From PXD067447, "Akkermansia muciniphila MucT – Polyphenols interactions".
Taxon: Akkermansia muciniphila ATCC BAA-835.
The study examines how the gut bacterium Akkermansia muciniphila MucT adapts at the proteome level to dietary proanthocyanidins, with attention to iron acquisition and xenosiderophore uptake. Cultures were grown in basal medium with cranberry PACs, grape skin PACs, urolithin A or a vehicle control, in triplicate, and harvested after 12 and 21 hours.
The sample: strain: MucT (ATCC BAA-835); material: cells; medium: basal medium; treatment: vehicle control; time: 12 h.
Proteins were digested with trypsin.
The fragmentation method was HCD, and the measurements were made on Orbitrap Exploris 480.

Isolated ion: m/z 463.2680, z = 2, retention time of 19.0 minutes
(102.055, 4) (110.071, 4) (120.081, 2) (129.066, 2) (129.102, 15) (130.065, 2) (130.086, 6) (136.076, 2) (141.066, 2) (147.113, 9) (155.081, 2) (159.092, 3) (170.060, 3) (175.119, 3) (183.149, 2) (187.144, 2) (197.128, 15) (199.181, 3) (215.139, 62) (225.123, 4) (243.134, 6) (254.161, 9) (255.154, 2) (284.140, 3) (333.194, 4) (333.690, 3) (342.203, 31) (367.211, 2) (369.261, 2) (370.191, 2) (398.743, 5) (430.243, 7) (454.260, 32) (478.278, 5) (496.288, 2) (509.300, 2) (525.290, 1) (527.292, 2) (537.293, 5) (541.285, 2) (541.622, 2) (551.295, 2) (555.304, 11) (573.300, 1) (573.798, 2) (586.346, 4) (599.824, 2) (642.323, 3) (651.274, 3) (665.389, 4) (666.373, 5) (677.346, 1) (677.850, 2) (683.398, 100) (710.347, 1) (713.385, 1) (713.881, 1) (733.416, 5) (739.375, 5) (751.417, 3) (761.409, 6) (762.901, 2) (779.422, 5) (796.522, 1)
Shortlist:
  ELPRPWK (99%)
Chemical formula: C44H68N12O10
Mass error: +3.6 ppm
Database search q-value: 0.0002
Taxon: Akkermansia muciniphila
Measured neutral mass: 924.521 Da
Residues the ladder does not order: none
Fragment assignments: {"y1": 147.11, "y2": 333.19, "y3": 430.24, "y4": 586.35, "y5": 683.40, "y5++": 342.20, "y6++": 398.74, "b2": 243.13, "b4": 496.29, "b6": 779.42, "y1-H2O": 129.10, "y1-NH3": 130.09, "y5-NH3": 666.37, "y5-NH3++": 333.69, "b2-H2O": 225.12, "b4-H2O": 478.28, "b6-H2O": 761.41, "a1": 102.06, "a2": 215.14, "parent-H2O++": 454.26, "int. PR": 254.16, "int. PW": 284.14, "int. PRPW": 537.29, "imm W": 159.09}